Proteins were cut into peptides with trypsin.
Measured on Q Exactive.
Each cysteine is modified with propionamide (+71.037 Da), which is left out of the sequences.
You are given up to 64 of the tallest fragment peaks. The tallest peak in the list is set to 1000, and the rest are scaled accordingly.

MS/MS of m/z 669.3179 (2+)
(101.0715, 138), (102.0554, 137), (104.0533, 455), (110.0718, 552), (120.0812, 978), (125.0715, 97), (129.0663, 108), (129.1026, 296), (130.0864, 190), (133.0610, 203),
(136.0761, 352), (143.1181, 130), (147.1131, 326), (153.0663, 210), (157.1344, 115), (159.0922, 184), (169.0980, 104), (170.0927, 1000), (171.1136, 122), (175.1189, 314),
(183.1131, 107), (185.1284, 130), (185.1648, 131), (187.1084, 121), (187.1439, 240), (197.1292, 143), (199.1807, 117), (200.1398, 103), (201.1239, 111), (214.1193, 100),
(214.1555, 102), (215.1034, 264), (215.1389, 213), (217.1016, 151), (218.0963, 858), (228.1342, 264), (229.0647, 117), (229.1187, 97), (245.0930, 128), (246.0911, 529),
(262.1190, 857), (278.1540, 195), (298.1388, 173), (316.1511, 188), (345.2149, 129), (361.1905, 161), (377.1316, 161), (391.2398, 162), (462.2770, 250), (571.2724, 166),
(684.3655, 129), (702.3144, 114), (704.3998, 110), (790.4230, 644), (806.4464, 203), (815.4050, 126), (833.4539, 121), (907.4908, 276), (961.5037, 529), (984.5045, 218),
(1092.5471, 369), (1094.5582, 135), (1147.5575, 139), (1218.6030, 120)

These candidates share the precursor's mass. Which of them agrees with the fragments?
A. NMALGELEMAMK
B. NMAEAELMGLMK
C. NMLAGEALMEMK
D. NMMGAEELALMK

D. Tally of matched b and y ions: 4 for A, 5 for B, 4 for C and 10 for D.

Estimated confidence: 0.99
Labelled peaks:
| m/z | ion |
|---|---|
| 102.0554 | imm. E |
| 104.0533 | imm. M |
| 129.1026 | y1-H2O |
| 130.0864 | y1-NH3 |
| 147.1131 | y1 |
| 218.0963 | a2 |
| 229.0647 | b2-NH3 |
| 246.0911 | b2 |
| 278.1540 | y2 |
| 377.1316 | b3 |
| 391.2398 | y3 |
| 462.2770 | y4 |
| 704.3998 | y6 |
| 833.4539 | y7 |
| 961.5037 | y9 |
| 1092.5471 | y10 |